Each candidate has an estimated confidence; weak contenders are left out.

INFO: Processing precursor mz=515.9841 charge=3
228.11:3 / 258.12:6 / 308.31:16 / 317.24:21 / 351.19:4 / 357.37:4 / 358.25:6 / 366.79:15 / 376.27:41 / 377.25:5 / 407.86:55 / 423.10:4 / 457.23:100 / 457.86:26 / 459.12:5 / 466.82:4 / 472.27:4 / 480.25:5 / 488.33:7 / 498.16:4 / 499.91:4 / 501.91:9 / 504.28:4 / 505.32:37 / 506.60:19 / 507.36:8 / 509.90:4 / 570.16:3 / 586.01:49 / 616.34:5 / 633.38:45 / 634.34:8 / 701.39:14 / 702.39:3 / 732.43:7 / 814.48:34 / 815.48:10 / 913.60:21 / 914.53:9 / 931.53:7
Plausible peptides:
#1 (+229.16)-IVQMLVQEK(+229.16) (99%)
Chemical formula: C64[13C]8H126N14[15N]2O18S | Monoisotopic mass: 1544.9366 Da | Bond coverage: 5 of 8 | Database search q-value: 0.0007 | Neutral mass: 1544.930 Da
Fragment matches:
* 457.23 = b6++
* 407.86 = b5++
* 586.01 = b8++
* 633.38 = y3
* 376.27 = y1
* 505.32 = y2
* 814.48 = b5
* 913.60 = b6
* 317.24 = y3++
* 366.79 = y4++
* 701.39 = b4
* 815.48 = b5 M+1
* 914.53 = b6 M+1
* 634.34 = y3 M+1
* 488.33 = y2-NH3
* 732.43 = y4
* 616.34 = y3-NH3
* 377.25 = y1 M+1
* 351.19 = b4++
* 702.39 = b4 M+1

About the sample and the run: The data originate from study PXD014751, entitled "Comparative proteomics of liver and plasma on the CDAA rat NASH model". Sample organism: Rattus norvegicus. Sample details: strain: Han Wistar (RjHan:WI); time: 12 weeks on diet; diet: CDAA and CSAA animals mixed in one TMT plex. Proteins were cut into peptides with trypsin. The fragmentation method was CID, and the measurements were made on Orbitrap Fusion Lumos. MS2 resolution: low (0.5 m/z tolerance).